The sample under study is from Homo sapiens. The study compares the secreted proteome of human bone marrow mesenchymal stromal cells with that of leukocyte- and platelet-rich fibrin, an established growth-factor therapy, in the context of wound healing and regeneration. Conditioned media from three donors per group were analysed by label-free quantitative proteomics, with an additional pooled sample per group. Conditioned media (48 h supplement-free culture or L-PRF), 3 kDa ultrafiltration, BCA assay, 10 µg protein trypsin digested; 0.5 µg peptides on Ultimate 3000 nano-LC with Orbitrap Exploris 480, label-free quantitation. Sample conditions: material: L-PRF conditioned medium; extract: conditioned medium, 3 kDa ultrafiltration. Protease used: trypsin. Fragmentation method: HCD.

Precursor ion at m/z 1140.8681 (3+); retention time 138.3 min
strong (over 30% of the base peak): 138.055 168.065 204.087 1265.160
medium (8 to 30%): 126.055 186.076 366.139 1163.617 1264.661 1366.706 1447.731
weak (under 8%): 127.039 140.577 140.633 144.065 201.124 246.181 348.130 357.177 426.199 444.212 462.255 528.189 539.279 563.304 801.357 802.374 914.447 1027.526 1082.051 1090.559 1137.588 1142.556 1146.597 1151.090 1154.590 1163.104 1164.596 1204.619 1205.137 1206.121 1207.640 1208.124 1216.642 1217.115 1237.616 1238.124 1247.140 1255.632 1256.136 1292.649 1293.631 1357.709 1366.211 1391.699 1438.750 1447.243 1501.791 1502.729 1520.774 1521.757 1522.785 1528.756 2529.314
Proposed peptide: DLQSLEDILHQVEN[Glycan:HexNAc3Hex3]KTSEVK
Confidence: 90%
Lower-ranked matches: none
Error: -0.0 ppm | Bonds covered: 12 of 19 | From protein: Fibrinogen gamma chain (FGG, P02679) | Organism: Homo sapiens | Measured neutral mass: 3419.582 Da | Order not shown by the fragments: D1-Q3, L5-D7, N14-K15, S17-E18, V19-K20
Ions assigned:
m/z 138.06: HexNAc fragment oxonium
m/z 144.07: HexNAc fragment oxonium
m/z 168.07: HexNAc-2H2O oxonium
m/z 186.08: HexNAc-H2O oxonium
m/z 201.12: a2
m/z 204.09: HexNAc oxonium
m/z 246.18: y2
m/z 357.18: b3
m/z 366.14: HexHexNAc oxonium
m/z 426.20: b4-H2O
m/z 444.21: b4
m/z 462.26: y4
m/z 528.19: Hex2HexNAc oxonium
m/z 539.28: b5-H2O
m/z 563.30: y5
m/z 801.36: b7
m/z 914.45: b8
m/z 1027.53: b9
m/z 1146.60: b10-H2O
m/z 1163.10: Y0^2
m/z 1164.60: b10
m/z 1264.66: Y1^2
m/z 1292.65: b11
m/z 1391.70: b12
m/z 1502.73: b13-H2O
m/z 1520.77: b13